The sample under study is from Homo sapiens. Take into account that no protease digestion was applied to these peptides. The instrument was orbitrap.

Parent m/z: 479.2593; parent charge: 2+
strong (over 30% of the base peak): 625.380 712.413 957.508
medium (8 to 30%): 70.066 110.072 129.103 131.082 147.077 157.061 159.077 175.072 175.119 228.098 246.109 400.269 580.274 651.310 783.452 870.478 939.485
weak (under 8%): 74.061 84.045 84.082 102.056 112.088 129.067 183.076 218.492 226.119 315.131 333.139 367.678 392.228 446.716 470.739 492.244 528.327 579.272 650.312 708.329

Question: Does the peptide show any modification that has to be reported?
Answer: Nope.

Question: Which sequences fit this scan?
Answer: SSASPQPKR
Conf.: firm, 99%

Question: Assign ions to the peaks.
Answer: y5 (625.380); prec (957.508); y6 (712.413); b3-H2O (228.098); y1 (175.119); int(SA) (159.077); b2 (175.072); y7 (783.452); y3 (400.269); int(SA-CO) (131.082); a2 (147.077); b3 (246.109); Imm-P (70.066); b2-H2O (157.061); y8 (870.478); y7^2+ (392.228); int(PQ) (226.119); b4 (333.139); Imm-R-NH3 (112.088); b4-H2O (315.131); Imm-K-NH3 (84.082); Imm-Q-NH3 (84.045); y4 (528.327)